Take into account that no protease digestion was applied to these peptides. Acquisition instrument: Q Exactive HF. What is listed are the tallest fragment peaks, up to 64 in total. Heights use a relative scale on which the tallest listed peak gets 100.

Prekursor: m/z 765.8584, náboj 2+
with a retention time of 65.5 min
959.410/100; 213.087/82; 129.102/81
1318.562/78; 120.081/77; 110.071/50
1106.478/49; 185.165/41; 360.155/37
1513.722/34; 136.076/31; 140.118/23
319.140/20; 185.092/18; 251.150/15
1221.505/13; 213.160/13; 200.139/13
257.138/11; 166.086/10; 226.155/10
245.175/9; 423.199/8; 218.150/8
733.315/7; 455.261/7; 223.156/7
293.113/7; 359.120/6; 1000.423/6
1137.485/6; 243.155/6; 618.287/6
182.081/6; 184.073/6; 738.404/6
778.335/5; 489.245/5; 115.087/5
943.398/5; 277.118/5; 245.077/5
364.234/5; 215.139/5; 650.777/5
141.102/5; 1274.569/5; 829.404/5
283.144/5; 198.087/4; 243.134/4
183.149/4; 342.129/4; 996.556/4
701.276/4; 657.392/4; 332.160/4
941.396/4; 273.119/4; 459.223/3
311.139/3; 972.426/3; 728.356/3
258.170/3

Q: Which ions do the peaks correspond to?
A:
mz,ion
182.081,y1 +Y
319.140,y2 +H
489.245,y4 +GI
618.287,y5 +E
733.315,y6 +D
959.410,y8 +PE
1106.478,y9 +F
1221.505,y10 +D
1318.562,y11 +P
213.160,b2 +VI
941.396,y8-H2O
650.777,y11-H2O++
185.165,a2
185.092,internal-PD-CO
213.087,internal-PD
223.156,internal-IH-CO
245.077,internal-ED
251.150,internal-IH
342.129,internal-PED
360.155,internal-PDF
701.276,internal-PDFPED
110.071,immonium H
120.081,immonium F
136.076,immonium Y

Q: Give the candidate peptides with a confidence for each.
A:
#1 VIPDFPEDEGIHY - near certain

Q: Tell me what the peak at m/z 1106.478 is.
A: mz=1106.478; ion=y9; description=the last 9 residues (FPEDEGIHY), charge 1+

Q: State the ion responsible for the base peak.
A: The signal at m/z 959.410 corresponds to y8, namely the last 8 residues (PEDEGIHY), charge 1+.